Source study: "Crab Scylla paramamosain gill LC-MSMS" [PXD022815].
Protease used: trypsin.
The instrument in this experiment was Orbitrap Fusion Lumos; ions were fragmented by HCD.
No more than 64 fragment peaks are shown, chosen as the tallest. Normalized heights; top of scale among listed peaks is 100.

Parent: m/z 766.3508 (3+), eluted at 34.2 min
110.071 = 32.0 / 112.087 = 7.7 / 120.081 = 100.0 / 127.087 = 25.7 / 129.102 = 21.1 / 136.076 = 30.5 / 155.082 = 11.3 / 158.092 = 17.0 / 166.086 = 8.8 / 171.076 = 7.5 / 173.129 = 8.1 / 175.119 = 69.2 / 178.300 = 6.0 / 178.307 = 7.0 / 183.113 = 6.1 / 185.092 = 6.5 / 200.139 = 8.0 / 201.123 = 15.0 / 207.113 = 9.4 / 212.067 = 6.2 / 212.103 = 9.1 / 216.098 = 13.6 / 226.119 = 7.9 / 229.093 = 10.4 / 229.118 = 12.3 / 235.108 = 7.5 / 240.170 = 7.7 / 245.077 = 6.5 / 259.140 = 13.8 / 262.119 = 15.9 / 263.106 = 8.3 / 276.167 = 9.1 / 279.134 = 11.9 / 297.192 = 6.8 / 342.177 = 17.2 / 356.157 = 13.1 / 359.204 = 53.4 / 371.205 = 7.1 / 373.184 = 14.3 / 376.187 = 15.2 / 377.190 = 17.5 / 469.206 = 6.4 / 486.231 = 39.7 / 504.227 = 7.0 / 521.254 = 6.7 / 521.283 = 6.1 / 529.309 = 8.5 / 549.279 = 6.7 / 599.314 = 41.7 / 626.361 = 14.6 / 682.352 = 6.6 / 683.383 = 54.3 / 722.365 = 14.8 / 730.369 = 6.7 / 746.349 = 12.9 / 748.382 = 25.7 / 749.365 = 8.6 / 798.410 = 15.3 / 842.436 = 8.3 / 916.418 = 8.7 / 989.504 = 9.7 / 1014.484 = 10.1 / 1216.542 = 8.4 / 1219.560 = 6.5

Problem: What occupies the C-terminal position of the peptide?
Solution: Arginine, written R.

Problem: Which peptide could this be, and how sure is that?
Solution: RVDDLM(+15.99)TSFSDSEDGPGLPSR
P(correct): 99%

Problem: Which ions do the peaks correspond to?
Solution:
immonium R-NH3: 112.087
b2-NH3 2+: 120.081
int(GP-CO): 127.087
int(GP): 155.082
y1-NH3: 158.092
y1: 175.119
int(PS): 185.092
int(DL-CO): 201.123
int(GPG): 212.103
int(DL): 229.118
b4-NH3 2+: 235.108
int(ED): 245.077
y3-NH3: 342.177
y3: 359.204
b3: 371.205
b4-NH3: 469.206
b4: 486.231
y5: 529.309
b5: 599.314
y6: 626.361
b6-CH4SO: 682.352
y7: 683.383
b6: 746.349
y8: 798.410
b8-H2O: 916.418
y10: 1014.484
y12: 1216.542
b11-CH4SO: 1219.560

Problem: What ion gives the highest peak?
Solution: At m/z 120.081: b2-NH3 2+, corresponding to the first 2 residues (RV), charge 2+ after loss of ammonia.

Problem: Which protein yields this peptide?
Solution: Uncharacterized protein (O3P69_004215, A0AAW0UFM1), residues 757 to 777.

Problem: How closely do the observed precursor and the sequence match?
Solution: That is an error of +1.2 ppm, since the calculated m/z is 766.3499.